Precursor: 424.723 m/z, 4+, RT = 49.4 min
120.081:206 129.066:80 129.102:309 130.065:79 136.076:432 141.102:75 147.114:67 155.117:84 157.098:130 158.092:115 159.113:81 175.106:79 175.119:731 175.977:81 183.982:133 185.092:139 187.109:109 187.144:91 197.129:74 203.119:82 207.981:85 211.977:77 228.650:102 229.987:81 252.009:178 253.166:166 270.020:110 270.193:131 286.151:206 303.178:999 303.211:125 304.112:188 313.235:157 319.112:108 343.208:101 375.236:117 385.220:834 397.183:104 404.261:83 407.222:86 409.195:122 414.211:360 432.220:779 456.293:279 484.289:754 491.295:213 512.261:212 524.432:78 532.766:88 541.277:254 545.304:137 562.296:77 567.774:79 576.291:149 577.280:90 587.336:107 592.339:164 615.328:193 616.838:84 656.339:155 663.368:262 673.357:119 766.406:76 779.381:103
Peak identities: 175.119 = y(1) | 303.178 = y(2) | 432.220 = y(3) | 545.304 = y(4) | 673.357 = y(5) | 541.277 = y(8)^2 | 656.339 = y(10)^2 | 270.193 = b(2) | 385.220 = b(3) | 484.289 = b(4) | 615.328 = b(5) | 512.261 = b(8)^2 | 576.291 = b(9)^2 | 158.092 = y(1)-NH3 | 286.151 = y(2)-NH3 | 414.211 = y(3)-H2O | 532.766 = y(8)-NH3^2 | 253.166 = b(2)-NH3 | 567.774 = b(9)-NH3^2 | 456.293 = a(4) | 587.336 = a(5) | 409.195 = int(HRD)
Sequence: LRDVMHRDQIEQR
Conf.: high
Next best: none in contention
Mods: none
Elemental formula: C69H118N26O22S
Matched intensity: 57%
Protein match: Ribosomal protein L30 ferredoxin-like fold domain-containing protein (LtaPh_0408300, A0A640K8G1)
Position in protein: 254-266
Taxon: Leishmania tarentolae
Measured neutral mass: 1694.863 Da
Stretches of unproven order: L1-R2, H6-D8

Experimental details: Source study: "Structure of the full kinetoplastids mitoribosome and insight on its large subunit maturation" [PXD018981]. The study covers Leishmania tarentolae and Trypanosoma cruzi cruzi. Proteins were cut into peptides with trypsin. How were the spectra acquired? On Q Exactive, using HCD.